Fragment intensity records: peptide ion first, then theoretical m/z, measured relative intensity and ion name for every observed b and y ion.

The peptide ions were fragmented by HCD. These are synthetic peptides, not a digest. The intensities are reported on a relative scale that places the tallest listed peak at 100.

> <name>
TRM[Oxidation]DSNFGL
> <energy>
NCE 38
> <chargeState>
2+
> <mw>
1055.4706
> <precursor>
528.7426
Product m/z | int | Annotation
132.102 | 59 | y1
189.123 | 54 | y2
258.156 | 8 | b2
260.613 | 3 | b4(2+)
304.129 | 8 | b5(2+)
336.192 | 5 | y3
361.150 | 5 | b6(2+)
405.191 | 3 | b3
434.685 | 5 | b7(2+)
520.218 | 22 | b4
607.250 | 18 | b5
721.293 | 100 | b6
868.362 | 8 | b7
925.383 | 11 | b8
END

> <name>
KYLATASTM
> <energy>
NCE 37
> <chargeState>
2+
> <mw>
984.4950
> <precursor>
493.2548
Product m/z | int | Annotation
150.058 | 100 | y1
251.106 | 40 | y2
292.166 | 6 | b2
338.138 | 2 | y3
405.250 | 15 | b3
476.287 | 20 | b4
577.334 | 18 | b5
648.372 | 13 | b6
735.404 | 6 | b7
836.451 | 2 | b8
END

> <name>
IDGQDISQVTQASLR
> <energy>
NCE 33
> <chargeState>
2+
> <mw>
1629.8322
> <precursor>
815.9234
Product m/z | int | Annotation
175.119 | 11 | y1
229.118 | 16 | b2
286.140 | 4 | b3
288.203 | 5 | y2
375.235 | 12 | y3
414.198 | 7 | b4
446.272 | 13 | y4
529.225 | 21 | b5
574.331 | 10 | y5
642.309 | 3 | b6
675.378 | 42 | y6
774.447 | 28 | y7
857.400 | 1 | b8
902.505 | 23 | y8
956.468 | 2 | b9
989.537 | 100 | y9
1102.621 | 22 | y10
1217.648 | 26 | y11
1402.729 | 4 | y13
1517.755 | 4 | y14
END

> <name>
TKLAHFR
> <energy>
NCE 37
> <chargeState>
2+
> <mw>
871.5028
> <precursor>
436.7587
Product m/z | int | Annotation
175.119 | 22 | y1
230.150 | 14 | b2
265.645 | 3 | y4(2+)
322.187 | 34 | y2
343.234 | 8 | b3
386.235 | 4 | y6(2+)
459.246 | 16 | y3
530.283 | 60 | y4
643.367 | 100 | y5
771.462 | 3 | y6
END